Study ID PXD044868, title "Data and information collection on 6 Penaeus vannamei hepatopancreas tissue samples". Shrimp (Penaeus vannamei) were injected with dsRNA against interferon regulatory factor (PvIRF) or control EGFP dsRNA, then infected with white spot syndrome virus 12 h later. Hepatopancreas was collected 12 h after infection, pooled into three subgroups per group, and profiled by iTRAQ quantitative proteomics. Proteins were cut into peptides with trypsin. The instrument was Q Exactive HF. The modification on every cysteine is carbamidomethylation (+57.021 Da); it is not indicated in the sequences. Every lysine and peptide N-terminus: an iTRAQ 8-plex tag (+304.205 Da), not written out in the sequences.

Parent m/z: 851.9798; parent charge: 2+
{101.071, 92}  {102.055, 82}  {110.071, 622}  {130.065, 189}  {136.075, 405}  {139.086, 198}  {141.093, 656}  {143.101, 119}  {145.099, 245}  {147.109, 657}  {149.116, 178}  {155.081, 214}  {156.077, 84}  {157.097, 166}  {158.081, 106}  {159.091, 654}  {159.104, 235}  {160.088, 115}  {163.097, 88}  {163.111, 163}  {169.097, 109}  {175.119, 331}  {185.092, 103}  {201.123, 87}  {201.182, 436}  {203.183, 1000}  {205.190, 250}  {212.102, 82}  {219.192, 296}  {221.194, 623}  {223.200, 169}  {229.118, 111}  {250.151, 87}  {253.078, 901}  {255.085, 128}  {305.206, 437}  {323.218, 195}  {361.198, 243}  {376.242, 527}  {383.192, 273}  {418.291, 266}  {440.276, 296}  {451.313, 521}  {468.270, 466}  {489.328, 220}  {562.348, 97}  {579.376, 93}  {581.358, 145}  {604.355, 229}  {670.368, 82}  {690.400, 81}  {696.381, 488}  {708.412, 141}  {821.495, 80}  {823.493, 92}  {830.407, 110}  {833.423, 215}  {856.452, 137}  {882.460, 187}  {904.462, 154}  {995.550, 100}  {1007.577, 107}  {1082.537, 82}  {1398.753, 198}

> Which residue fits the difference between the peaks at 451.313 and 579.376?
The observed gap, 128.063, agrees with the residue mass of glutamine (Q), 128.059.

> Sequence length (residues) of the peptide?
Residues: 8.

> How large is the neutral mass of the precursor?
The value is 1701.945 Da, the product of (m/z − 1.00728) and 2.

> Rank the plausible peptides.
YLDWIEQK, 99%

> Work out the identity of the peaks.
101.071 [imm. Q], 102.055 [imm. E], 136.075 [imm. Y], 159.091 [imm. W], 440.276 [a1+], 451.313 [y1+], 468.270 [b1+], 562.348 [y2-NH3+], 579.376 [y2+], 581.358 [b2+], 690.400 [y3-H2O+], 696.381 [b3+], 708.412 [y3+], 821.495 [y4+], 882.460 [b4+], 995.550 [b5+], 1007.577 [y5+]

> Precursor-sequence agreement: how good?
Theoretical m/z 851.9848; mass error -5.9 ppm.

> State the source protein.
Chymotrypsin BII (P36178), residues 259 to 266 (not unique: other genes encoding it, 1).